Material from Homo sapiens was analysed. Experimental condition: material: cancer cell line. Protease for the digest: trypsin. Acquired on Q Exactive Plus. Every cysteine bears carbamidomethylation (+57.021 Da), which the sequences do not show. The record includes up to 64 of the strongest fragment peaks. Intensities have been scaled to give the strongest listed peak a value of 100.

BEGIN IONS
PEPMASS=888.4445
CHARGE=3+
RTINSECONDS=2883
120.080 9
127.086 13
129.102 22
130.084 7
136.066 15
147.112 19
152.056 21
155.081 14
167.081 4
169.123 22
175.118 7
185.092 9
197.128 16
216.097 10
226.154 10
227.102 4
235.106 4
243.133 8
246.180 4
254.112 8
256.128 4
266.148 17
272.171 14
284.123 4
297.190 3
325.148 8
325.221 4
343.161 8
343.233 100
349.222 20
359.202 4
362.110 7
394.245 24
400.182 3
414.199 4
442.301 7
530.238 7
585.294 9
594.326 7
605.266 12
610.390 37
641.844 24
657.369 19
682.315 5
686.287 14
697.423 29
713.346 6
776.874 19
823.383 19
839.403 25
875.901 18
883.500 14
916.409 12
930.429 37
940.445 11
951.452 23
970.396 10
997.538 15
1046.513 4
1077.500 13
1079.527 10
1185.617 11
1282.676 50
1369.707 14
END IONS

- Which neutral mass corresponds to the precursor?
  The value is 2662.312 Da, the product of (m/z − 1.00728) and 3.

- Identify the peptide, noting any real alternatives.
  KPPAPPS[Phospho]PVQSQSPSTNWSPAVPVK, probability 98%

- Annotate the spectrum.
  y3 343.233, y12 1282.676, y6 610.390, y7 697.423, y12²⁺ 641.844, b4 394.245, y1-H2O 129.102, b7-H3PO4 657.369, y1 147.112, internal-PPA 266.148, internal-PV 197.128, y9 997.538, internal-PPS[Phospho]PVQ 686.287, y8 883.500, y13 1369.707, y11 1185.617, internal-QS 216.097, b10 1079.527, b2 226.154, internal-SP 185.092, y1-NH3 130.084, internal-PPS[Phospho] 362.110, y4 442.301, b13-H2O²⁺ 682.315, internal-SPA 256.128, y3-H2O 325.221, y2 246.180, internal-SP-H2O 167.081, internal-SQSP 400.182, y6-NH3²⁺ 297.190

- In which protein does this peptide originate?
  Serine/arginine repetitive matrix protein 1 (SRRM1, Q8IYB3), residues 763 to 787.